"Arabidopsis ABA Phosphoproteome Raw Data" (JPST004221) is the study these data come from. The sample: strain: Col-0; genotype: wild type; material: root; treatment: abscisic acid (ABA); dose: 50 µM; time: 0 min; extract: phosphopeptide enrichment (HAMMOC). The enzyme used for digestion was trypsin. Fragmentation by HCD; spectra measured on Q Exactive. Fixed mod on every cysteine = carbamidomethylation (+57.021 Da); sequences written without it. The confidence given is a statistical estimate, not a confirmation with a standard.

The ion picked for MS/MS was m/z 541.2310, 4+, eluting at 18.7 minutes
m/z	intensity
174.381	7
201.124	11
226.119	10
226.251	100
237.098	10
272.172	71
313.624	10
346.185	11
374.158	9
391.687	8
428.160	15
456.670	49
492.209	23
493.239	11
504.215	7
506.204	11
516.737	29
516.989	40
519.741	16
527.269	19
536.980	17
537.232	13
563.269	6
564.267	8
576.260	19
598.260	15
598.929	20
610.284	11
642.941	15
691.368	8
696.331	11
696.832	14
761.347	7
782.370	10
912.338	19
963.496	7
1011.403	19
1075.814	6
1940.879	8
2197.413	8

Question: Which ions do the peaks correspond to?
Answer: 272.172 (y2); 576.260 (y9++); 237.098 (b2); 374.158 (b3); 313.624 (b5++); 428.160 (b8++); 912.338 (b9); 456.670 (b9++); 1011.403 (b10); 506.204 (b10++); 504.215 (b14+++); 537.232 (b15+++); 691.368 (y6-H3PO4); 346.185 (y6-H3PO4++); 527.269 (y9-H3PO4++); 516.737 (p-H3PO4++++); 536.980 (p-NH3++++); 226.119 (int. PQ); 516.989 (p-H3PO4++++ isotope)

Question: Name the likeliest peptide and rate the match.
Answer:
1) [+42.0106]-GHHHDGGDGVPQHHVNS[+79.9663]PR [0.99]

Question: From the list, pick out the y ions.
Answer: y2 and y9.

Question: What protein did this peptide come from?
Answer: O-fucosyltransferase 35 (OFUT35, Q94BY4), residues 2 to 20; the same sequence is also encoded elsewhere (other genes: 4).

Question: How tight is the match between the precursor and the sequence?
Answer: From the calculated m/z, 541.2320, an error of -1.8 ppm follows.

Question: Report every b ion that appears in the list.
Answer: b2, b3, b5, b8, b9, b10, b14 and b15.